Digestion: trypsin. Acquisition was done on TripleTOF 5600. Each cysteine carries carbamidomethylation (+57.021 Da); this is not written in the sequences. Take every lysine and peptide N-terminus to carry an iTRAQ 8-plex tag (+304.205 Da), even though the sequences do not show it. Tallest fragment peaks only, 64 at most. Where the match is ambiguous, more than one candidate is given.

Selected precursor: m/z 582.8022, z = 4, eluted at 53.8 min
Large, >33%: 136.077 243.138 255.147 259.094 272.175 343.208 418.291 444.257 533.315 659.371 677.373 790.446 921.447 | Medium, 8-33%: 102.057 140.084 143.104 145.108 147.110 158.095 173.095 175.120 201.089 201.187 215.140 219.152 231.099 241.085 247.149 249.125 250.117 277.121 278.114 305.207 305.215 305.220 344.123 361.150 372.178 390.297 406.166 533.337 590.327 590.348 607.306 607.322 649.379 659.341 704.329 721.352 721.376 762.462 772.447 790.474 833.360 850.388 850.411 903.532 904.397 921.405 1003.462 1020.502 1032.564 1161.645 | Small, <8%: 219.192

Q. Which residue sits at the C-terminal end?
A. Arginine (R)

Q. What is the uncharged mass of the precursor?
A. (m/z − 1.00728) × 4 = 2327.180 Da.

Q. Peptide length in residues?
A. Number of residues: 18.

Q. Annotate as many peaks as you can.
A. 175.120 [y1], 272.175 [y2], 343.208 [y3], 444.257 [y4], 607.322 [y5], 721.352 [y6], 850.411 [y7], 921.447 [y8], 1020.502 [y9], 418.291 [b1], 533.315 [b2], 590.348 [b3], 677.373 [b4], 790.474 [b5], 903.532 [b6], 1161.645 [b8], 158.095 [y1-NH3], 255.147 [y2-NH3], 704.329 [y6-NH3], 659.371 [b4-H2O], 772.447 [b5-H2O], 390.297 [a1], 201.089 [int(AE)], 231.099 [int(EE-CO)], 249.125 [int(EF-CO)], 250.117 [int(NY-CO)], 259.094 [int(EE)], 277.121 [int(EF)], 278.114 [int(NY)], 372.178 [int(LEE)], 136.077 [imm. Y], 305.215 [whole tag]

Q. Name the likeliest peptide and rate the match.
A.
  LDGSILEEFVAENYTAPR (99%)

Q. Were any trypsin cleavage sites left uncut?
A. Zero missed sites.

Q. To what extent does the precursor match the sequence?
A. Referenced to the computed m/z of 582.8061, the error is -6.6 ppm.

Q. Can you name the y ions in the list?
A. y1, y2, y3, y4, y5, y6, y7, y8 and y9.

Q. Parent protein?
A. Complex III subunit II (Ahy_B09g095018, A0A444XCR7), residues 239 to 256 (not unique: other genes encoding it, 1).